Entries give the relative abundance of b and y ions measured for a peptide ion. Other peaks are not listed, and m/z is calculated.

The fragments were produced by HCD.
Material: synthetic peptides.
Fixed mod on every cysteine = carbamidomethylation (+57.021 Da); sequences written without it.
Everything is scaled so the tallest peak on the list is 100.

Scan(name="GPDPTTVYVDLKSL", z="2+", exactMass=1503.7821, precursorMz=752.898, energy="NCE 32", ions=[(155.081,30,"b_2"),(219.134,24,"y_2"),(270.108,100,"b_3"),(347.229,43,"y_3"),(367.161,7,"b_4"),(460.313,24,"y_4"),(468.209,10,"b_5"),(569.257,9,"b_6"),(575.340,24,"y_5"),(618.348,48,"y_11++"),(668.325,22,"b_7"),(674.408,20,"y_6"),(724.388,9,"y_13++"),(831.388,10,"b_8"),(837.472,40,"y_7"),(936.540,22,"y_8"),(1037.588,15,"y_9"),(1045.484,12,"b_10"),(1138.635,11,"y_10"),(1158.568,10,"b_11"),(1235.688,48,"y_11"),(1350.715,14,"y_12")])

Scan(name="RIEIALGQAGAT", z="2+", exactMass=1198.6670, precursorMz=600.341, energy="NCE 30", ions=[(120.066,40,"y_1"),(191.103,17,"y_2"),(248.124,5,"y_3"),(319.161,11,"y_4"),(348.724,14,"b_6++"),(377.235,33,"b_7++"),(399.235,14,"b_3"),(441.264,53,"b_8++"),(476.782,87,"b_9++"),(504.241,4,"y_6"),(505.293,34,"b_10++"),(512.319,17,"b_4"),(583.356,55,"b_5"),(696.440,100,"b_6"),(753.462,32,"b_7"),(881.520,79,"b_8"),(952.557,46,"b_9"),(1009.579,53,"b_10"),(1080.616,12,"b_11")])

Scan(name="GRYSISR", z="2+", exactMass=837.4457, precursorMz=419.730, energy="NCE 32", ions=[(175.119,52,"y_1"),(214.130,20,"b_2"),(262.151,20,"y_2"),(375.235,13,"y_3"),(391.219,11,"y_6++"),(462.267,53,"y_4"),(464.225,24,"b_4"),(577.309,29,"b_5"),(625.330,100,"y_5"),(664.341,32,"b_6")])

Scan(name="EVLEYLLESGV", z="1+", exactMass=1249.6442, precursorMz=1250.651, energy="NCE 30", ions=[(229.118,36,"b_2"),(342.202,39,"b_3"),(471.245,70,"b_4"),(634.308,100,"b_5"),(747.392,77,"b_6"),(860.476,25,"b_7")])

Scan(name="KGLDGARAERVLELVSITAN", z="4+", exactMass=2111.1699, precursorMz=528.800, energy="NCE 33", ions=[(133.061,32,"y_1"),(204.098,5,"y_2"),(305.146,1,"y_3"),(414.235,3,"b_4"),(465.928,5,"b_13+++"),(503.623,10,"b_14+++"),(536.646,33,"b_15+++"),(565.656,100,"b_16+++"),(603.351,4,"b_17+++"),(637.034,5,"b_18+++"),(698.394,6,"b_7"),(754.931,15,"b_14++"),(804.465,24,"b_15++"),(847.981,52,"b_16++"),(904.523,13,"b_17++"),(955.047,3,"b_18++")])

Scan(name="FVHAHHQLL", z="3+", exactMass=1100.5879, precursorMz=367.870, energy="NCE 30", ions=[(132.102,88,"y_1"),(245.186,10,"y_2"),(247.144,15,"b_2"),(365.183,53,"b_6++"),(384.203,34,"b_3"),(428.233,15,"y_7++"),(429.212,100,"b_7++"),(455.240,28,"b_4"),(477.767,6,"y_8++"),(510.303,7,"y_4"),(592.299,39,"b_5"),(718.399,7,"y_6"),(729.358,58,"b_6"),(857.417,7,"b_7")])

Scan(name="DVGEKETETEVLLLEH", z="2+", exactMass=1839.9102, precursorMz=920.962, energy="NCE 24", ions=[(156.077,100,"y_1"),(215.103,11,"b_2"),(272.124,4,"b_3"),(285.119,50,"y_2"),(398.203,46,"y_3"),(401.167,15,"b_4"),(511.287,28,"y_4"),(529.262,8,"b_5"),(559.746,6,"b_10++"),(609.280,29,"b_11++"),(624.372,22,"y_5"),(658.304,23,"b_6"),(665.822,32,"b_12++"),(720.883,35,"y_12++"),(722.364,24,"b_13++"),(723.440,9,"y_6"),(759.352,10,"b_7"),(778.906,10,"b_14++"),(785.404,8,"y_13++"),(813.915,53,"y_14++"),(852.483,5,"y_7"),(863.449,65,"y_15++"),(888.395,20,"b_8"),(953.530,15,"y_8"),(989.442,5,"b_9"),(1082.573,10,"y_9"),(1118.485,11,"b_10"),(1183.620,21,"y_10"),(1217.553,22,"b_11"),(1312.663,19,"y_11"),(1330.637,16,"b_12"),(1443.721,12,"b_13")])

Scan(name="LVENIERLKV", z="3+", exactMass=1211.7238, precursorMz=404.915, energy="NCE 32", ions=[(118.086,22,"y_1"),(213.160,21,"b_2"),(246.181,18,"y_2"),(436.272,16,"y_7++"),(500.793,34,"y_8++"),(515.366,30,"y_4"),(550.327,20,"y_9++"),(644.409,87,"y_5"),(757.493,70,"y_6"),(871.536,100,"y_7"),(1000.579,35,"y_8")])

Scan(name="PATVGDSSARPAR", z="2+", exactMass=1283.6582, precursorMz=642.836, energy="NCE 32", ions=[(169.097,28,"b_2"),(175.119,32,"y_1"),(270.145,37,"b_3"),(343.209,37,"y_3"),(369.213,8,"b_4"),(372.709,100,"y_7++"),(430.223,3,"y_8++"),(458.733,5,"y_9++"),(508.268,7,"y_10++"),(541.262,39,"b_6"),(558.791,35,"y_11++"),(594.310,21,"y_12++"),(657.379,3,"y_6"),(744.411,54,"y_7"),(859.438,7,"y_8"),(916.460,25,"y_9"),(942.464,27,"b_10"),(1015.528,10,"y_10"),(1110.554,19,"b_12"),(1116.576,6,"y_11"),(1187.613,3,"y_12")])

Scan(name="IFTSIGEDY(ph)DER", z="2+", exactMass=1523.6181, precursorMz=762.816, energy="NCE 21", ions=[(175.119,6,"y_1"),(261.160,28,"b_2"),(304.162,11,"y_2"),(362.207,15,"b_3"),(449.239,10,"b_4"),(538.700,3,"y_8++"),(562.324,15,"b_5"),(582.216,2,"y_9++"),(619.345,2,"b_6"),(632.740,52,"y_10++"),(706.274,13,"y_11++"),(777.245,9,"y_5"),(906.288,11,"y_6"),(963.309,100,"y_7"),(1076.393,11,"y_8"),(1163.425,21,"y_9"),(1221.471,4,"b_10"),(1264.473,30,"y_10")])

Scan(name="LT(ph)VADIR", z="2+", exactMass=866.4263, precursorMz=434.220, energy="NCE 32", ions=[(175.119,10,"y_1"),(287.171,1,"y_5++"),(288.203,100,"y_2"),(295.105,3,"b_2"),(403.230,7,"y_3"),(474.267,31,"y_4"),(573.336,27,"y_5")])

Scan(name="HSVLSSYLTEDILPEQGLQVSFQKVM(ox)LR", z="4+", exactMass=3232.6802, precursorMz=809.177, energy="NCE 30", ions=[(175.119,2,"y_1"),(225.098,1,"b_2"),(324.167,1,"b_3"),(435.238,1,"y_3"),(437.251,4,"b_4"),(444.235,4,"b_8++"),(494.759,7,"b_9++"),(524.283,2,"b_5"),(592.654,14,"y_15+++"),(611.315,5,"b_6"),(616.793,3,"b_11++"),(630.349,2,"y_16+++"),(662.402,4,"y_5"),(673.335,1,"b_12++"),(711.400,6,"y_12++"),(774.378,16,"b_7"),(775.430,10,"y_13++"),(790.460,1,"y_6"),(839.951,2,"y_14++"),(887.462,20,"b_8"),(888.477,100,"y_15++"),(937.529,3,"y_7"),(945.019,21,"y_16++"),(988.510,3,"b_9"),(1001.561,4,"y_17++"),(1024.561,9,"y_8"),(1059.075,6,"y_18++"),(1117.552,2,"b_10"),(1123.629,6,"y_9"),(1232.579,26,"b_11"),(1251.688,4,"y_10"),(1345.663,5,"b_12")])

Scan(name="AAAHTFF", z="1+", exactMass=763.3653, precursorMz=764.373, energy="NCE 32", ions=[(143.081,4,"b_2"),(351.178,100,"b_4"),(452.225,94,"b_5"),(551.261,29,"y_4"),(599.294,28,"b_6"),(622.298,8,"y_5")])